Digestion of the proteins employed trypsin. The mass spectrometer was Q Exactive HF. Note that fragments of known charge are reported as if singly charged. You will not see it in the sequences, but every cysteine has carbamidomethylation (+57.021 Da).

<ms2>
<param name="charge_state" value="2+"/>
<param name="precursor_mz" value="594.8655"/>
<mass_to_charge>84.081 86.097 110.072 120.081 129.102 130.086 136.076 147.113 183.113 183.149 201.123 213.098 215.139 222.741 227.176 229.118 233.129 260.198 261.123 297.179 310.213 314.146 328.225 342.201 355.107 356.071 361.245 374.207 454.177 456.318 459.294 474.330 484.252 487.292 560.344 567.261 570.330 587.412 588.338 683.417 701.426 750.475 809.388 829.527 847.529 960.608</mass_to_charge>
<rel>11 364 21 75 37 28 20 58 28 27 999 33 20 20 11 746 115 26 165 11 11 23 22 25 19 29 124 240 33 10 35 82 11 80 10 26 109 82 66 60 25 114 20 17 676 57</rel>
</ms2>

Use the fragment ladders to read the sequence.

The precursor is at m/z 594.8655, its charge is 2+, and its neutral mass is 1187.716 Da.

y ladder as read from the C-terminus, with water plus a proton (19.018) as the base:
y1 147.113: +128.095 = K
y2 260.198: +113.085 = L/I
y3 361.245: +101.047 = T
y4 474.330: +113.085 = L/I
y5 587.412: +113.082 = L/I
y6 750.475: +163.063 = Y
y7 847.529: +97.054 = P
y8 960.608: +113.079 = L/I
Subtracting the last y ion from MH+: 228.12 = a gap that fits D + L/I, or E + V (order open)

b series from the N-terminal end, starting value H+ (1.007):
b2 229.118: +228.111 = a gap that fits D + L/I, or E + V, or M + P (order open)
b3 342.201: +113.083 = L/I

Sequence with mass gaps: {228.111}LPYLLTLK. L is written for L/I.

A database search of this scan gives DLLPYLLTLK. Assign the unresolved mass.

228.111: DL, 228.111 by calculation
Total: 1187.717 Da calculated, 1187.716 Da from the precursor.

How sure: 99%
Fragment ions: 84.08 Imm-K-NH3 | 86.10 Imm-L/I | 129.10 y1-H2O | 130.09 y1-NH3 | 136.08 Imm-Y | 147.11 y1 | 201.12 a2 | 215.14 internal LT | 227.18 internal LL | 229.12 b2 | 233.13 internal PY-CO | 260.20 y2 | 261.12 internal PY | 310.21 internal LLT-H2O | 328.23 internal LLT | 342.20 b3 | 361.25 y3 | 374.21 internal LPY | 456.32 y4-H2O | 474.33 y4 | 487.29 internal LLPY | 587.41 y5 | 588.34 internal PYLLT | 701.43 internal PYLLTL | 750.48 y6 | 847.53 y7 | 960.61 y8